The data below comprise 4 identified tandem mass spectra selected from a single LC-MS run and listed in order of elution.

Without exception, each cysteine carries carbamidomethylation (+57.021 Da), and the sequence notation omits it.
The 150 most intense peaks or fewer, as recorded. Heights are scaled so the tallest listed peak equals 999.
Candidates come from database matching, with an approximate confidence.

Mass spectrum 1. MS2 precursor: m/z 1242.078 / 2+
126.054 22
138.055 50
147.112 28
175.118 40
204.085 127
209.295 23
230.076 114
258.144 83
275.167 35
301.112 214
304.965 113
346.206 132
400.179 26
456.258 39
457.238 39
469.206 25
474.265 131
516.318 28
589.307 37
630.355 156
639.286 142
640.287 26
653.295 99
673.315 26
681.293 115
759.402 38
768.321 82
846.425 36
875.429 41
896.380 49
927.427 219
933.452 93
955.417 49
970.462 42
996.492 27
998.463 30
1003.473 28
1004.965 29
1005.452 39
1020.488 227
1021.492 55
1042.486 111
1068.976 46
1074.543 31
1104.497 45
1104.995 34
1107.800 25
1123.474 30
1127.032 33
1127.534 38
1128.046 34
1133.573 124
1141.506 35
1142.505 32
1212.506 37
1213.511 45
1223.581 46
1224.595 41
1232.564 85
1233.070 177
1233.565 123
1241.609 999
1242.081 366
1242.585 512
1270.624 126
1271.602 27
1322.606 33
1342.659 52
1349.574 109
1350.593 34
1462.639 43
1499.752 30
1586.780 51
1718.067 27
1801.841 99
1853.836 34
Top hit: NDAVSGHSQSSAAHISSSEGVQAQK isolated at M+1 (very high)
Annotation:
y10: 1020.488
b3: 301.112
p-NH3^2: 1233.070
y6: 630.355
y3: 346.206
y4: 474.265
y12: 1270.624
y11: 1133.573
p-NH3^2 iso1: 1233.565
b7: 681.293
b2: 230.076
b14: 1349.574
y18: 1801.841
a7: 653.295
y9: 933.452
p-H2O^2: 1232.564
y2-NH3: 258.144
b8: 768.321
y10 iso1: 1021.492
y16: 1586.780
b20^2: 955.417
b9: 896.380
b22^2: 1068.976
b23^2: 1104.497
b13 iso1: 1213.511
b15: 1462.639
y4-NH3: 457.238
y23^2 iso1: 1127.534
y7: 759.402
b13: 1212.506
y8: 846.425
y2: 275.167
b12: 1141.506
b23^2 iso1: 1104.995
y23^2: 1127.032
b12 iso1: 1142.505
b12-H2O: 1123.474
y20^2: 998.463
y15: 1499.752
b21^2: 1004.965
y10-NH3: 1003.473
y1: 147.112
b4: 400.179
b5-H2O: 469.206

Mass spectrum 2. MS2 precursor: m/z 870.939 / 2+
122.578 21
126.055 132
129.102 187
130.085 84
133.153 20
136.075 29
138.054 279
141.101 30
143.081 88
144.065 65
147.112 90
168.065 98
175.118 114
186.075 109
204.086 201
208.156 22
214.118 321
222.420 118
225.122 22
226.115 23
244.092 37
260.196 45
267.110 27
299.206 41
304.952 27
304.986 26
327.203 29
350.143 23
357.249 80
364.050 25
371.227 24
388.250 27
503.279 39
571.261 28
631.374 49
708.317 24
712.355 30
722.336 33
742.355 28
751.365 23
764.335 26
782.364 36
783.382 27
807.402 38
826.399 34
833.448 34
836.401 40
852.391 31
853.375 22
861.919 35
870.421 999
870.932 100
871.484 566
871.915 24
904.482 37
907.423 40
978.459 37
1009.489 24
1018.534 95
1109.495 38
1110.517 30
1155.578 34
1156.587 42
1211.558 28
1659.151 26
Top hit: AAALEEHNAAMKDQLK isolated at M+1 (very high)
Annotation:
b3: 214.118
y1-H2O: 129.102
y9: 1018.534
y1: 147.112
b2: 143.081
y1-NH3: 130.085
y5: 631.374
y2: 260.196
y10 iso1: 1156.587
a4: 299.206
b8: 836.401
b9: 907.423
y4: 503.279
b11: 1109.495
y8: 904.482
b10: 978.459
p-NH3^2: 861.919
y7: 833.448
y10: 1155.578
y15-NH3^2: 826.399
b7: 722.336
b4: 327.203
y3: 388.250
y3-NH3: 371.227

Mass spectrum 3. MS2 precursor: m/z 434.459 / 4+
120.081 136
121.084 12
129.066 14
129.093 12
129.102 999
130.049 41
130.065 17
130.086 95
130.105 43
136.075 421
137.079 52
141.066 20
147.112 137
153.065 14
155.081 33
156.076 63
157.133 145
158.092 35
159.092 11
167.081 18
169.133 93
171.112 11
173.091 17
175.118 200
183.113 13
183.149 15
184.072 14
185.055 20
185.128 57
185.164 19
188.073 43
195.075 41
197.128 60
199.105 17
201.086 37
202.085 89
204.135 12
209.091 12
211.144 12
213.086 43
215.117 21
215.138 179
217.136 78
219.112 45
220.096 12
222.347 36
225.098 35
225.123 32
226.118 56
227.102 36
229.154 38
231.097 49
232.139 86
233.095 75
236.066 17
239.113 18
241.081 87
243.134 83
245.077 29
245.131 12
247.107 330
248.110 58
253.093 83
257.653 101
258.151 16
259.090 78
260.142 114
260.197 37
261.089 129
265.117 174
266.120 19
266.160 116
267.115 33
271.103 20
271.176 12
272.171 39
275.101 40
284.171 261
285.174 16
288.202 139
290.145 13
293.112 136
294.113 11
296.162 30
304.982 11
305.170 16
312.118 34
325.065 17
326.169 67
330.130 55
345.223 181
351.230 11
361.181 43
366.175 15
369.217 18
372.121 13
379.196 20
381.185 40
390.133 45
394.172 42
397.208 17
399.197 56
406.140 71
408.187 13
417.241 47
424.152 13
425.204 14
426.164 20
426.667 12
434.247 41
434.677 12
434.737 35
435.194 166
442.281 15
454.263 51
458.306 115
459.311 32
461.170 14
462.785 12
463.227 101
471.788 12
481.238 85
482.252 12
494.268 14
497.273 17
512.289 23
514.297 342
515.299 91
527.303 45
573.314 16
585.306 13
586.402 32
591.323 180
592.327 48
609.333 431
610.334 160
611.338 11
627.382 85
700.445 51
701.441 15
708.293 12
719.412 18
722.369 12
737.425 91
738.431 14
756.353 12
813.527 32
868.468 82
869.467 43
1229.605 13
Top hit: EYMEEAIMKPLDHK isolated at M+1 (very high)
Annotation:
y1-H2O: 129.102
y5: 609.333
immonium Y: 136.075
y2: 284.171
y10^2: 591.323
a2: 265.117
y5 iso1: 610.334
y1: 147.112
b2: 293.112
y2-H2O: 266.160
int(PLDH): 463.227
y1-NH3: 130.086
y6: 737.425
y12^3: 481.238
y7: 868.468
b3-H2O: 406.140
int(PLD): 326.169
y3: 399.197
int(EEA): 330.130
immonium Y iso1: 137.079
int(KPLD): 454.263
int(MEE): 390.133
y12^4: 361.181
y7 iso1: 869.467
b2-H2O: 275.101
y3-H2O: 381.185
int(EEA-H2O): 312.118
y5-H2O^2: 296.162
a2 iso1: 266.120
y6-H2O: 719.412
y6^2: 369.217
y2 iso1: 285.174
y5^2: 305.170
int(LDH): 366.175
y6 iso1: 738.431
y4-H2O: 494.268
int(MEEA): 461.170
b3: 424.152
int(MEE-H2O): 372.121
y5 iso2: 611.338
b2 iso1: 294.113

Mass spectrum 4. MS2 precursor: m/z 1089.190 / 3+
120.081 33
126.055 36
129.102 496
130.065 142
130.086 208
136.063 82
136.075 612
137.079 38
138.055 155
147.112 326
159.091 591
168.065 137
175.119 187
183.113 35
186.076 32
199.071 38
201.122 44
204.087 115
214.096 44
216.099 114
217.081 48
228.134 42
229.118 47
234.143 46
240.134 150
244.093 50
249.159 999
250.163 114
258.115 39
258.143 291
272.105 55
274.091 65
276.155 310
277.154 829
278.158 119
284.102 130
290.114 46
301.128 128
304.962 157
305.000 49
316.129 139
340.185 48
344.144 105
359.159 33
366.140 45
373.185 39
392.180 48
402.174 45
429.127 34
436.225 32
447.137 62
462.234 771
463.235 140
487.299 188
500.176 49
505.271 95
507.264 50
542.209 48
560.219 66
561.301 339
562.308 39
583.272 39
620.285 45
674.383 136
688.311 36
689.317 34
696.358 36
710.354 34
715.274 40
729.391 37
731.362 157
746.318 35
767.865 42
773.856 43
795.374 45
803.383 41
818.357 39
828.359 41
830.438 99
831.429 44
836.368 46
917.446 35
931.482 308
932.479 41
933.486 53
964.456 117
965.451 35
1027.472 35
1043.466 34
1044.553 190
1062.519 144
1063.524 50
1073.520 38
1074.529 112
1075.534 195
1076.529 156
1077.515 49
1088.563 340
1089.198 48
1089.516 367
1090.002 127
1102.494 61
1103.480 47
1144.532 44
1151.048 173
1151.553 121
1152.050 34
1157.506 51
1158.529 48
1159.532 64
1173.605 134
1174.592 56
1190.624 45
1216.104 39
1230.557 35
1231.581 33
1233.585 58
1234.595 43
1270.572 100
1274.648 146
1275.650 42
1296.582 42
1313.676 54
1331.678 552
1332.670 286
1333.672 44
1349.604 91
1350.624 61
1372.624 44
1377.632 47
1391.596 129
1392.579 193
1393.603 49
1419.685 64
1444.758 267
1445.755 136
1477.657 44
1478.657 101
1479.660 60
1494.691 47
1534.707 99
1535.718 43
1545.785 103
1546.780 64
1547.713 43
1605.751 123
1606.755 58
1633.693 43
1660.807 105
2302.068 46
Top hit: LYLDDSEKPLEENLADNDKECVIVWEK isolated at M+1 (very high)
Annotation:
a2: 249.159
b2: 277.154
y3: 462.234
immonium Y: 136.075
immonium W: 159.091
y1-H2O: 129.102
y4: 561.301
y1: 147.112
y2: 276.155
y2-H2O: 258.143
y1-NH3: 130.086
y19^2: 1151.048
y8: 1062.519
y2-NH3^2: 130.065
y3 iso1: 463.235
int(WE): 316.129
y5: 674.383
y9-NH3: 1173.605
y13: 1605.751
y19^2 iso1: 1151.553
b2 iso1: 278.158
b8: 964.456
a2 iso1: 250.163
int(LDD): 344.144
y12: 1534.707
b4: 505.271
y11: 1419.685
int(DDSE): 447.137
y13 iso1: 1606.755
b10: 1174.592
y7: 933.486
y8 iso1: 1063.524
int(EN): 244.093
int(SE): 217.081
int(PLE): 340.185
int(YLD): 392.180
int(LD): 229.118
y25^2: 1494.691
b7: 836.368
y9: 1190.624
b5: 620.285
int(LD-CO): 201.122
b13^2: 773.856
y12 iso1: 1535.718
y12^2: 767.865
int(NL): 228.134
y13^2: 803.383
b7-H2O: 818.357
int(PLEEN): 583.272
y4 iso1: 562.308
int(SE-H2O): 199.071
immonium Y iso1: 137.079
int(PLEENL): 696.358
b8 iso1: 965.451
y19^2 iso2: 1152.050
y11^2: 710.354

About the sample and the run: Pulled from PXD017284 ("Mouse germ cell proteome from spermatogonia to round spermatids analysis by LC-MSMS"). The sample comes from Mus musculus. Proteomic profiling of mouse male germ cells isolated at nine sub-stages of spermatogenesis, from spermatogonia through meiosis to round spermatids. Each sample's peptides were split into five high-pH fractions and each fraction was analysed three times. Recorded for this sample: material: male germ cells; fraction: fraction 1. Cleaved with trypsin. Instrument and fragmentation method: Q Exactive HF, HCD.